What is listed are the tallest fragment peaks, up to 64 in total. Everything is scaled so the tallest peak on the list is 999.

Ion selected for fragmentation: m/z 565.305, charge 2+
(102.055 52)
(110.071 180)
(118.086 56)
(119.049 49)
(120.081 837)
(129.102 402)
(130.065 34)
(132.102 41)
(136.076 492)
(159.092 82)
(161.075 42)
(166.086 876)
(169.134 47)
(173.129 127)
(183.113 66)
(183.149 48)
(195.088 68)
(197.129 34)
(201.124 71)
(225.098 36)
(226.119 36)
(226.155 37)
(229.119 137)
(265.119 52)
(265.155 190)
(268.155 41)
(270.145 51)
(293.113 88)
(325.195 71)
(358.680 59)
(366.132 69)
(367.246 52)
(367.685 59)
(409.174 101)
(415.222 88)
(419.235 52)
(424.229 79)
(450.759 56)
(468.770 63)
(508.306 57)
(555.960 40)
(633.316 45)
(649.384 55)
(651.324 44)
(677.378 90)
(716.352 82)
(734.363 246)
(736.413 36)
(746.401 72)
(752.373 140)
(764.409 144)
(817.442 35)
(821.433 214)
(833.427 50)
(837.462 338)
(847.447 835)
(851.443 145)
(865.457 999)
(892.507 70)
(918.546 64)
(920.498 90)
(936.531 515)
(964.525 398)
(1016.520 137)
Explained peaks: y1 +F at 166.086 | y2 +V at 265.155 | y8 at 1016.520 | b3 +IPR at 367.246 | b5 +YF at 677.378 | b6 +S at 764.409 | b7 +T at 865.457 | b8 +V at 964.525 | b6-H2O at 746.401 | b7-H2O at 847.447 | b7-H2O 2+ at 424.229 | a2 at 183.149 | a5 at 649.384 | a6 at 736.413 | a7 at 837.462 | a8 at 936.531 | int TV-CO at 173.129 | int TV-H2O at 183.113 | int TV at 201.124 | int PRYFS at 651.324 | int PRYFST at 752.373 | imm(F) at 120.081 | imm(Y) at 136.076
Possible sequences:
#1 IPRYFSTVF (99%)
Modifications: none
Theoretical neutral mass: 1128.5968 Da
Bond coverage: 6 of 8
Protein: LIM domain-binding protein 2 (LDB2, O43679)
Residues: 85-93
Residues whose order the peaks leave open: P2-R3, Y4-F5

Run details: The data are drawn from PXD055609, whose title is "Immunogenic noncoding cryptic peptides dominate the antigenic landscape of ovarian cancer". Material from Homo sapiens was analysed. Tumor tissue or ascites cells lysed in detergent buffer, precleared on Protein A-Sepharose, HLA class I-peptide complexes immunoaffinity-enriched, peptides eluted with 1% TFA and C18 stage-tip purified; LC-MS/MS on Orbitrap Eclipse, searched against RNA-seq-derived noncoding database. The sample: clinical group: metastatic ovarian cancer; extract: HLA class I immunopeptidome. The analysis was done without digesting the sample with a protease. Peptides were fragmented with HCD and the spectra were recorded on Orbitrap Eclipse.